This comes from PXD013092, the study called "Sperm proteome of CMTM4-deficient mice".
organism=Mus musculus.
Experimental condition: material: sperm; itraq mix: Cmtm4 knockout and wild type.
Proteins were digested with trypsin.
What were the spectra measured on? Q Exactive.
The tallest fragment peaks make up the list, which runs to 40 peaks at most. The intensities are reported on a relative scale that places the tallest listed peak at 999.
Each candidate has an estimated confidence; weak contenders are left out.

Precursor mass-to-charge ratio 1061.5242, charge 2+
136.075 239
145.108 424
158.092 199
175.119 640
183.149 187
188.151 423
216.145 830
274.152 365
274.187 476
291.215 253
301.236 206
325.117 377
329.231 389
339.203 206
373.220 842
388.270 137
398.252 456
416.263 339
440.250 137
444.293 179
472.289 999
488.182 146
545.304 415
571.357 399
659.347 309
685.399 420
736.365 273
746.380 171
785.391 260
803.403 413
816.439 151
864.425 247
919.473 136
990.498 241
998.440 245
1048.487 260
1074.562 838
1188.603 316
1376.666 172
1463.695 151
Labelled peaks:
| m/z | ion |
|---|---|
| 175.119 | y1 |
| 274.187 | y2 |
| 736.365 | y6 |
| 864.425 | y7 |
| 1074.562 | y9 |
| 1188.603 | y10 |
| 1376.666 | y12 |
| 1463.695 | y13 |
| 216.145 | b1 |
| 329.231 | b2 |
| 416.263 | b3 |
| 545.304 | b4 |
| 659.347 | b5 |
| 746.380 | b6 |
| 803.403 | b7 |
| 1048.487 | b9 |
| 158.092 | y1-NH3 |
| 398.252 | b3-H2O |
| 785.391 | b7-H2O |
| 188.151 | a1 |
| 301.236 | a2 |
| 388.270 | a3 |
| 339.203 | int. PIQ |
| 440.250 | int. PIQT |
| 145.108 | cleaved tag |
Top hit: (+144.10)-ALSENSGMNPIQTMTEVR (prob. 99%)
Modified residues: an iTRAQ 4-plex tag on the N-terminus
Calculated monoisotopic mass: 2121.0316 Da
Precursor mass error: +1.0 ppm
Measured neutral mass: 2121.034 Da